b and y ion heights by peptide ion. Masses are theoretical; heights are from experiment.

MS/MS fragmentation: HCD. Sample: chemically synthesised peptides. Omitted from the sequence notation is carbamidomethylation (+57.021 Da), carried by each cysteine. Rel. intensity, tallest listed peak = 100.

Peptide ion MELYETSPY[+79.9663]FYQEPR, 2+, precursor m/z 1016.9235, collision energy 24
[175.119, 2] = y1+
[261.090, 22] = b2+
[272.172, 21] = y2+
[374.174, 32] = b3+
[401.214, 8] = y3+
[529.273, 4] = y4+
[537.238, 13] = b4+
[590.247, 8] = y8++
[633.763, 3] = y9++
[666.280, 12] = b5+
[692.336, 7] = y5+
[767.328, 12] = b6+
[830.340, 7] = y12++
[839.405, 3] = y6+
[854.360, 8] = b7+
[886.882, 4] = y13++
[1179.487, 100] = y8+
[1266.519, 57] = y9+
[1367.567, 45] = y10+
[1496.609, 19] = y11+
[1659.673, 8] = y12+

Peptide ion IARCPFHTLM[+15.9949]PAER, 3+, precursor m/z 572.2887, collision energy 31
[175.119, 49] = y1+
[185.128, 6] = b2+
[236.629, 5] = y4++
[299.660, 9] = b5++
[310.147, 6] = y5++
[341.230, 8] = b3+
[373.194, 6] = b6++
[375.199, 4] = y3+
[417.213, 3] = y7++
[441.724, 77] = b7++
[472.251, 100] = y4+
[485.742, 16] = y8++
[492.248, 87] = b8++
[501.260, 16] = b4+
[548.790, 27] = b9++
[598.313, 6] = b5+
[607.803, 3] = y10++
[619.287, 39] = y5+
[622.307, 33] = b10++
[706.352, 3] = b12++
[732.371, 42] = y6+
[745.381, 85] = b6+
[765.869, 4] = y12++
[770.874, 6] = b13++
[801.387, 8] = y13++
[833.419, 39] = y7+
[882.440, 18] = b7+
[970.477, 8] = y8+

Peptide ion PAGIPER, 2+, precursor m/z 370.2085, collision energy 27
[169.097, 20] = b2+
[175.119, 12] = y1+
[226.119, 22] = b3+
[339.203, 6] = b4+
[401.214, 47] = y3+
[514.298, 4] = y4+
[571.320, 85] = y5+
[642.357, 100] = y6+

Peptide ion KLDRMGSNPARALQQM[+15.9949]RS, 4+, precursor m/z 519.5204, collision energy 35
[106.050, 3] = y1+
[242.186, 2] = b2+
[357.213, 1] = b3+
[391.877, 4] = y10+++
[394.708, 1] = b7++
[451.729, 3] = b8++
[500.256, 2] = b9++
[503.267, 2] = y8++
[513.612, 2] = b14+++
[537.245, 3] = y4+
[538.785, 3] = y9++
[556.298, 3] = b15+++
[573.623, 7] = y15+++
[587.311, 25] = y10++
[605.310, 2] = b16+++
[611.965, 30] = y16+++
[644.333, 8] = y11++
[649.343, 11] = b12++
[649.660, 100] = y17+++
[665.304, 2] = y5+
[687.849, 2] = y12++
[705.885, 2] = b13++
[716.360, 4] = y13++
[769.915, 2] = b14++
[778.388, 2] = y6+
[788.408, 1] = b7+

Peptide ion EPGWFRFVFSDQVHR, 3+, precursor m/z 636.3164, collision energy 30
[156.593, 5] = y2++
[175.119, 34] = y1+
[206.127, 2] = y3++
[227.103, 3] = b2+
[270.156, 4] = y4++
[312.178, 22] = y2+
[327.670, 9] = y5++
[371.186, 21] = y6++
[411.246, 25] = y3+
[444.720, 26] = y7++
[510.259, 2] = b8++
[539.305, 46] = y4+
[645.839, 28] = y10++
[654.332, 48] = y5+
[719.373, 100] = y11++
[741.364, 94] = y6+
[812.413, 11] = y12++
[840.923, 65] = y13++
[888.432, 94] = y7+
[889.450, 40] = y14++
[987.501, 9] = y8+
[1019.510, 3] = b8+